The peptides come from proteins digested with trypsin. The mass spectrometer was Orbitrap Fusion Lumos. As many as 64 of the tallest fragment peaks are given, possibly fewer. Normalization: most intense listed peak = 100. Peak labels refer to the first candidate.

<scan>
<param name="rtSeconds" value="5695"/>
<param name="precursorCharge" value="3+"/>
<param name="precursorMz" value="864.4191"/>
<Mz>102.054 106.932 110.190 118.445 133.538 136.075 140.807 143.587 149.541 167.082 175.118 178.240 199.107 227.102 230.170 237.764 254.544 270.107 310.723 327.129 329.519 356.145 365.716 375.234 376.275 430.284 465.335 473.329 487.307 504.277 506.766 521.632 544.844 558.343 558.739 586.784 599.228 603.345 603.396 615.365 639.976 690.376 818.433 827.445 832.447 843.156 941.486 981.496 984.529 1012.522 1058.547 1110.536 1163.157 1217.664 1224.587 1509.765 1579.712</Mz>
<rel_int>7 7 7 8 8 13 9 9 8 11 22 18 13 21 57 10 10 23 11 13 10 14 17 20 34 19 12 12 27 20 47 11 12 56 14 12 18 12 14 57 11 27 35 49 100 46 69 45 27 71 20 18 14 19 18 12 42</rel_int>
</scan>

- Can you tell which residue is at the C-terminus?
  The residue is arginine (R).

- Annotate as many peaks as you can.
  102.054  imm(E)
136.075  imm(Y)
175.118  y1
199.107  internal PE-CO
227.102  internal PE
230.170  cleaved tag
270.107  internal GPD
327.129  internal PDN
356.145  internal PEE
375.234  y3
430.284  b2
487.307  b3
504.277  y4
558.343  b4
599.228  internal PEENE
603.345  y5
615.365  b5
690.376  y6
818.433  y7
827.445  b7
941.486  b8
981.496  y8
984.529  a9
1012.522  b9
1110.536  y9
1224.587  y10
1579.712  y13

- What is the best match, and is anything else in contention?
  (tmt)-SLGAGPDNAPEENEYQSVESIR, confident

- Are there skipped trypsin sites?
  The peptide contains none.